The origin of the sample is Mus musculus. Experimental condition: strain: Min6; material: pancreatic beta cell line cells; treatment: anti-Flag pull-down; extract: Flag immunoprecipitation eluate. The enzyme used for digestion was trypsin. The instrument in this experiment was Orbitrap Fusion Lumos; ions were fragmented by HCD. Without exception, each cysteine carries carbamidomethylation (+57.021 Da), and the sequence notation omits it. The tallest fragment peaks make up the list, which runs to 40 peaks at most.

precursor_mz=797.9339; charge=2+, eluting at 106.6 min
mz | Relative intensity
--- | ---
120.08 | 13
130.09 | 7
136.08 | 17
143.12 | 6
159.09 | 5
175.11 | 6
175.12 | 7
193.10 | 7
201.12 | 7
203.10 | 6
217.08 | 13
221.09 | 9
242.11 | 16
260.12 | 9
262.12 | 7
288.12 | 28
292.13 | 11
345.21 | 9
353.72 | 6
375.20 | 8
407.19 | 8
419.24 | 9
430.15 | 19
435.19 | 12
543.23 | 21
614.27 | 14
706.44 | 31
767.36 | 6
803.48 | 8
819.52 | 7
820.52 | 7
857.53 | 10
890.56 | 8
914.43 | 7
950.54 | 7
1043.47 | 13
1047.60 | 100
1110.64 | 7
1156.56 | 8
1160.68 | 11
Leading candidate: SEAFLPFSIALPFR (prob. 99%)
Elemental formula: C78H115N17O19; Calculated monoisotopic mass: 1593.8555 Da; Mass error: -1.4 ppm; Matched intensity: 45%; Bond coverage: 8 of 13; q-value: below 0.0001; Neutral mass: 1593.853 Da
Interpreted peaks:
1047.60: y9
288.12: b3
120.08: immonium F
217.08: b2
435.19: b4
1160.68: y10
260.12: a3
419.24: y3
407.19: a4
803.48: y7
201.12: internal SI
175.12: y1
950.54: y8
Likely interfering peptide: GYAFIEFASFEDAK (2+, m/z 797.87): b2 221.09, b3 292.13, y7 767.36, y8 914.43, y9 1043.47, y10 1156.56